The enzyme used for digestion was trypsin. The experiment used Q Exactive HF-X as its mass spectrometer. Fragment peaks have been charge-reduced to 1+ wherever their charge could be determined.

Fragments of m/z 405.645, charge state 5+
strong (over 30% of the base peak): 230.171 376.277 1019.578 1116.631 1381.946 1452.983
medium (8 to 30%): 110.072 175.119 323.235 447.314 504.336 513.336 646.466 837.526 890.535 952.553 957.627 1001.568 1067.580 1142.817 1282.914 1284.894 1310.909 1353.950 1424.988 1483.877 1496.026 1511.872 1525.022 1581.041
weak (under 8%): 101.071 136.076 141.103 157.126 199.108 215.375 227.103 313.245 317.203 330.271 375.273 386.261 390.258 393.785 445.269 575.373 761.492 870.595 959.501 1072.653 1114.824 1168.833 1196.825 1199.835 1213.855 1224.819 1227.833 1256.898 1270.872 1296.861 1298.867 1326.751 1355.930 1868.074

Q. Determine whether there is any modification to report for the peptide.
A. Yes. Present: a TMT 6/10/11-plex tag on the N-terminus, a TMT 6/10/11-plex tag on K3, a TMT 6/10/11-plex tag on K7 and a TMT 6/10/11-plex tag on K9.

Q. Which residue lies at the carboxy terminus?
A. The residue is lysine (K).

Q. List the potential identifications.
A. (tmt)-SYK(tmt)DDSK(tmt)HK(tmt) 0.99

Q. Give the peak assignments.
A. 110.072 [imm(H)]; 136.076 [imm(Y)]; 230.171 [tag ion]; 317.203 [b1]; 376.277 [y1]; 513.336 [y2]; 837.526 [b3]; 870.595 [y3]; 952.553 [b4]; 957.627 [y4]; 1067.580 [b5]; 1072.653 [y5]; 1483.877 [a7]; 1511.872 [b7]

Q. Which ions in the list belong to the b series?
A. b1, b3, b4, b5 and b7.

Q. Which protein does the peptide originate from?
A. Bcl-2-associated transcription factor 1 (BCLAF1, Q9NYF8), residues 735 to 743.